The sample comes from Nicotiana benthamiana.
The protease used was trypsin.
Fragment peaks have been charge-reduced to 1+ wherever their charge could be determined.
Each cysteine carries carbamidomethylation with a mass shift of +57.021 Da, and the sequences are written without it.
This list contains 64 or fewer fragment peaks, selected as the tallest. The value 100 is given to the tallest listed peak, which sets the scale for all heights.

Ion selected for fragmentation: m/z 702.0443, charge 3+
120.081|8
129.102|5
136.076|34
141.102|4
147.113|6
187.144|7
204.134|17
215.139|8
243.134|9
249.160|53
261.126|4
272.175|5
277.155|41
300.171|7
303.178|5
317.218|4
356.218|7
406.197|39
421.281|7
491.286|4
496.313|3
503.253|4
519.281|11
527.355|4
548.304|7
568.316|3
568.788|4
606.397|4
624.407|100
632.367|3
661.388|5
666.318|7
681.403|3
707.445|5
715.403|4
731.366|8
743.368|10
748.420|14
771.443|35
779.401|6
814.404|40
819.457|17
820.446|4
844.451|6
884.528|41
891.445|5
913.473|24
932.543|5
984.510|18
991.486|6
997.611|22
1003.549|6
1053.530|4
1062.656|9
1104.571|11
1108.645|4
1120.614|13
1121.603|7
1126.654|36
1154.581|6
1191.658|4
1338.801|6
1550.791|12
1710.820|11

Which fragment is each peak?
- 129.102: y1-H2O
- 147.113: y1
- 548.304: y5
- 661.388: y6
- 743.368: b7
- 748.420: y7
- 814.404: b8
- 819.457: y8
- 913.473: b9
- 932.543: y9
- 984.510: b10
- 1053.530: b11-H2O
- 1120.614: y11
- 1154.581: b12-H2O
- 1191.658: y12

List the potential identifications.
SRDPSTVAVASTLASLSNLSK
Confidence in the match: 0.99
Runners-up: -

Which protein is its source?
Uncharacterized protein LOC104230725 isoform X1 (LOC104230725, A0A1U7WTH5, Nicotiana sylvestris), residues 259 to 279 (shared; other genes: 2).

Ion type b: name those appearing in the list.
b7, b8, b9 and b10.

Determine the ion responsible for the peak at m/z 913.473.
The ion b9 gives the peak at m/z 913.473; it corresponds to the first 9 residues (SRDPSTVAV), charge 1+.